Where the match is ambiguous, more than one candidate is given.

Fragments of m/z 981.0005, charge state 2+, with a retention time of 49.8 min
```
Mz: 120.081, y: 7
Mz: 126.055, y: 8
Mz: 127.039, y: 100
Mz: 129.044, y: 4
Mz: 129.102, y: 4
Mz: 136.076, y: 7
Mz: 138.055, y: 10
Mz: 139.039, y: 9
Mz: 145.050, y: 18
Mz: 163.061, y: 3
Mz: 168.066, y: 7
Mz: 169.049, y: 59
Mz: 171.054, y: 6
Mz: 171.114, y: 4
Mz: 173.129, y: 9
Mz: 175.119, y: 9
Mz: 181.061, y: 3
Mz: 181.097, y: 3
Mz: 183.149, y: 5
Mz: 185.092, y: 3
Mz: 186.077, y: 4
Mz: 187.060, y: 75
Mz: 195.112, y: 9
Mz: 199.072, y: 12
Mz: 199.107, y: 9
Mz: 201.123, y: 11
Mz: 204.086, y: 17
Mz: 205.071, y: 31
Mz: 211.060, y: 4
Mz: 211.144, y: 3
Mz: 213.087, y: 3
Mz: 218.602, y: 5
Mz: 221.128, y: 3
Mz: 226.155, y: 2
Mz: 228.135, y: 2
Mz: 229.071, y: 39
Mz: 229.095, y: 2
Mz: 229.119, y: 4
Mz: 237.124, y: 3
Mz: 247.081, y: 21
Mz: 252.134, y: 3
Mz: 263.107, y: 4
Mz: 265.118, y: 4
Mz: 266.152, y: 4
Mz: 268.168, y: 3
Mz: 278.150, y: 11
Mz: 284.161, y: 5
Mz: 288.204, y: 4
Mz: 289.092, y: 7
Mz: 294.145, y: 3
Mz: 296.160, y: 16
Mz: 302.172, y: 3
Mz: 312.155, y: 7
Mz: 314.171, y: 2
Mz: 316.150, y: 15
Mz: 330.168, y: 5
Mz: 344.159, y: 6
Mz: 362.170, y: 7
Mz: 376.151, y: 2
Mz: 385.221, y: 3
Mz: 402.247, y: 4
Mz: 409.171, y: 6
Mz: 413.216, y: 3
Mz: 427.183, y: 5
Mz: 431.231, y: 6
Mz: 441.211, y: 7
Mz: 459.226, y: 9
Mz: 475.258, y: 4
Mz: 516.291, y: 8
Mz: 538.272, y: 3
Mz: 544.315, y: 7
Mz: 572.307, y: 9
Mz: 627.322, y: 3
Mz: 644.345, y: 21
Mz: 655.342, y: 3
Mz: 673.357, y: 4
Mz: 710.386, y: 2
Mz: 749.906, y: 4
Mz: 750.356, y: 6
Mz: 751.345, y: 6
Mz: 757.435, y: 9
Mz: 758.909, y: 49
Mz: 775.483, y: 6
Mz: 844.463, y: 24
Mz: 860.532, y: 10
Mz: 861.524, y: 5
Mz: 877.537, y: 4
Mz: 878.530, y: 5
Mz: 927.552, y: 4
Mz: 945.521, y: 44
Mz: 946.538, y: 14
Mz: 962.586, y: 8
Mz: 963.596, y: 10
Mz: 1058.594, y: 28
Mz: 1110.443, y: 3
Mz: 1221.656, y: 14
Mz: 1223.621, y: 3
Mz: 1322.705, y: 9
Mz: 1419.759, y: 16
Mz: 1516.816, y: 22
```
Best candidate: (+42.01)-SSLDPPTYLTSIQNNIR, very strong
Mods: acetylation on the N-terminus; Molecular formula: C85H137N23O30; Precursor mass error: -1.9 ppm; Cleavages seen: 14 of 16; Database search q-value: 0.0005
Ions assigned: y(13)^2 at 758.91 | y(8) at 945.52 | y(9) at 1058.59 | y(7) at 844.46 | y(13) at 1516.82 | y(5) at 644.35 | PPT internal at 296.16 | y(12) at 1419.76 | SLD internal at 316.15 | y(10) at 1221.66 | b(2)-18 at 199.07 | PPT-18 internal at 278.15 | y(11) at 1322.71 | y(1) at 175.12 | PPTYL internal at 572.31 | PPTY internal at 459.23 | y(6) at 757.44 | y(4) at 516.29 | PTY internal at 362.17 | imm Y at 136.08 | b(3)-18 at 312.16 | PTY-18 internal at 344.16 | b(3) at 330.17 | b(4)-18 at 427.18 | y(3) at 402.25 | PPTYLT internal at 673.36 | y(13)-18^2 at 749.91 | y(2) at 288.20 | PTYL internal at 475.26 | a(3) at 302.17 | y(3)-17 at 385.22 | y(5)-17 at 627.32 | y(12)^2 at 710.39

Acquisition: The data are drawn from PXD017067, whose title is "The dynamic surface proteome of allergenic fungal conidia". The sample: organism: Alternaria alternata; material: resting conidia. Digested with trypsin. Data were collected on Q Exactive.